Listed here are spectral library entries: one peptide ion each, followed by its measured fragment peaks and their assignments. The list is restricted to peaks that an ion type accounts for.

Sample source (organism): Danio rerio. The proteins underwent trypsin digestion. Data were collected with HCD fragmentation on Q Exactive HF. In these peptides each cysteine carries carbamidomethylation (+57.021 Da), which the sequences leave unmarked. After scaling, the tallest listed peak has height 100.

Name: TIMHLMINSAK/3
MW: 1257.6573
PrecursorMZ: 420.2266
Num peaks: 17
110.07 22 immonium H
129.10 29 y1-H2O
130.09 11 y1-NH3
147.11 22 y1
187.14 100 a2
197.13 13 b2-H2O
215.14 26 b2
241.11 11 MH-CO internal
269.11 39 MH internal
382.19 19 IMH internal
457.25 20 y8²⁺
483.24 7 b4
522.77 8 y9²⁺
523.27 9 y9²⁺ isotope
532.31 12 y5
663.35 16 y6
776.44 27 y7
Estimated probability: 0.99